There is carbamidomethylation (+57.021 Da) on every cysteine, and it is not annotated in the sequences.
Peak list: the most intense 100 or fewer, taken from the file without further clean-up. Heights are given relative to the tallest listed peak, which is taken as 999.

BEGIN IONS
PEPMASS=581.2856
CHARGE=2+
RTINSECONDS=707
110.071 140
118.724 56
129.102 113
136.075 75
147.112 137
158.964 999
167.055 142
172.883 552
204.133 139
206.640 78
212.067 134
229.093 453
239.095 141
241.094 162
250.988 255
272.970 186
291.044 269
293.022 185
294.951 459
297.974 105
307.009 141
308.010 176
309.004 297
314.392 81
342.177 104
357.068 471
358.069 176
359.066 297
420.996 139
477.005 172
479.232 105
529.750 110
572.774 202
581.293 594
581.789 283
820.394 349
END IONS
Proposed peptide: NNIHQSTYGK
Certainty: confident, 99%
Alternative assignments: none
Formula: C49H76N16O17
Calculated monoisotopic mass: 1160.5574 Da
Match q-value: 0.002
Neutral mass: 1160.557 Da
Peak identities: imm. H = 110.071, y1-H2O = 129.102, imm. Y = 136.075, y1 = 147.112, y2 = 204.133, b2-NH3 = 212.067, b2 = 229.093, b3 = 342.177, b4 = 479.232, precursor-NH3++ = 572.774, y7 = 820.394

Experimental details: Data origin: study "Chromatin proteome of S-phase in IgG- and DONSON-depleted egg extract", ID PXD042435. Sampled organism(s): Xenopus laevis. Experimental condition: material: egg extract replicating chromatin; fraction: band 06. Proteolytic enzyme: trypsin. The peptides were measured on Orbitrap Fusion Lumos.